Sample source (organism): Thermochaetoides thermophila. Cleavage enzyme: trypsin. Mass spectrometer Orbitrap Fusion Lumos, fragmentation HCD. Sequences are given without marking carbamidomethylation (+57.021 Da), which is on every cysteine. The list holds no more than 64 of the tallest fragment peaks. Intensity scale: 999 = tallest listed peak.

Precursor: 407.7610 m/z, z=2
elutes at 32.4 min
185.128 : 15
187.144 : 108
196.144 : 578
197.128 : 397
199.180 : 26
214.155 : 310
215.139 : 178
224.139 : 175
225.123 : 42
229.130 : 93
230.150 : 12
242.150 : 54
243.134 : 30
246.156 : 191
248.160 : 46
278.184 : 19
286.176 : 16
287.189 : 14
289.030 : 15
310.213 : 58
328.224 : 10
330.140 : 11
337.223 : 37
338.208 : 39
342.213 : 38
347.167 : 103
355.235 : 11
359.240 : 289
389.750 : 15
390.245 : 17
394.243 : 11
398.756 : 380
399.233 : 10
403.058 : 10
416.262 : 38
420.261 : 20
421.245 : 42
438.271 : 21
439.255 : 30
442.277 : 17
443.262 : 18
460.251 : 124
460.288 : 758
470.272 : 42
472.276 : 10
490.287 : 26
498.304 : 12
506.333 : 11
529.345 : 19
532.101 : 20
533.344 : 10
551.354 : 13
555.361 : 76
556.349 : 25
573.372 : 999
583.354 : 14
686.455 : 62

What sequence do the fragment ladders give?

The neutral mass is 813.507 Da for the 2+ precursor at m/z 407.7610.

Stepping through the y ions from the C-terminus, beginning from water plus a proton (19.018):
y2 246.156: +227.138 = a gap that could be A + R, or L/I + N, or Q + V
y3 359.240: +113.084 = L/I
y4 460.288: +101.048 = T
y5 573.372: +113.084 = L/I
y6 686.455: +113.083 = L/I
What remains between the final y ion and the whole peptide (MH+)? 128.06 = Q

b series (read from the N-terminus; start 1.007, a proton):
b2 242.150: +241.143 = a gap that could be L/I + Q
b3 355.235: +113.085 = L/I

What the steps support is QLLTL[gap 227.138]; they leave the rest open. Each L may be isoleucine.

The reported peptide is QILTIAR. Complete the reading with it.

227.138 = AR (calculated 227.138)
Total: 813.507 Da calculated, 813.507 Da from the precursor.

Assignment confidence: confident
Fragment annotation:
m/z 185.128: internal-IA
m/z 187.144: internal-LT-CO
m/z 197.128: internal-LT-H2O
m/z 214.155: a2
m/z 215.139: internal-LT
m/z 224.139: b2-H2O
m/z 225.123: b2-NH3
m/z 229.130: y2-NH3
m/z 242.150: b2
m/z 246.156: y2
m/z 278.184: y5-H2O 2+
m/z 286.176: internal-TIA
m/z 287.189: y5 2+
m/z 310.213: internal-ILT-H2O
m/z 328.224: internal-ILT
m/z 337.223: b3-H2O
m/z 338.208: b3-NH3
m/z 342.213: y3-NH3
m/z 355.235: b3
m/z 359.240: y3
m/z 398.756: precursor-H2O 2+
m/z 438.271: b4-H2O
m/z 439.255: b4-NH3
m/z 442.277: y4-H2O
m/z 443.262: y4-NH3
m/z 460.288: y4
m/z 551.354: b5-H2O
m/z 555.361: y5-H2O
m/z 556.349: y5-NH3
m/z 573.372: y5
m/z 686.455: y6